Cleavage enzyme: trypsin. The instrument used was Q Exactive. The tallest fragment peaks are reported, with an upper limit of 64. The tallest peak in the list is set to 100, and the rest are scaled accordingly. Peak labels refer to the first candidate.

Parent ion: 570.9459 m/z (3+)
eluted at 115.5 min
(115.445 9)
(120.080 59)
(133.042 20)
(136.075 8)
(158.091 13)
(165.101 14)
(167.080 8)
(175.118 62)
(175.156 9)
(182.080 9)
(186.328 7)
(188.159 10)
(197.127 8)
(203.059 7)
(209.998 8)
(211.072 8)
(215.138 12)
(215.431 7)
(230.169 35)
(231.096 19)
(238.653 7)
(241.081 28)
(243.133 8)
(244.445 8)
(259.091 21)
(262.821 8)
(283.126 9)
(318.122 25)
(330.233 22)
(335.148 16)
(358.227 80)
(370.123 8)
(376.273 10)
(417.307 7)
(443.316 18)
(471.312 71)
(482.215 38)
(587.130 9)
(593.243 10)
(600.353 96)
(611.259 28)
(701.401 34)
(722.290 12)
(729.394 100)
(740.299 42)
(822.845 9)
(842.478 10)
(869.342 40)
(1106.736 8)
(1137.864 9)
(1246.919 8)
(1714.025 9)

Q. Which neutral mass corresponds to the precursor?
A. Computed: 1709.816 Da. Method: (m/z − 1.00728) × 3.

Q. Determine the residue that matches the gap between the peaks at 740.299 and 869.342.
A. The separation is 129.043, consistent with glutamate (E) at residue mass 129.043.

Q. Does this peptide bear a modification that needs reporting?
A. Yes, namely a TMT 6/10/11-plex tag on the N-terminus and carbamidomethylation on C10.

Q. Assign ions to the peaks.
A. 175.118 y1 +R, 335.148 y2 +C(+57.02), 482.215 y3 +F, 611.259 y4 +E, 740.299 y5 +E, 869.342 y6 +E, 358.227 b1 +(+229.16)-Q, 471.312 b2 +L, 600.353 b3 +E, 729.394 b4 +E, 842.478 b5 +L, 158.091 y1-NH3, 318.122 y2-NH3, 593.243 y4-H2O, 722.290 y5-H2O, 330.233 a1, 443.316 a2, 701.401 a4, 215.138 internal LE-CO, 231.096 internal EE-CO, 241.081 internal EE-H2O, 243.133 internal LE, 259.091 internal EE, 120.080 imm F, 133.042 imm C(cam), 230.169 tag ion

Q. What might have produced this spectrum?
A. (+229.16)-QLEELEEEFC(+57.02)R (0.99)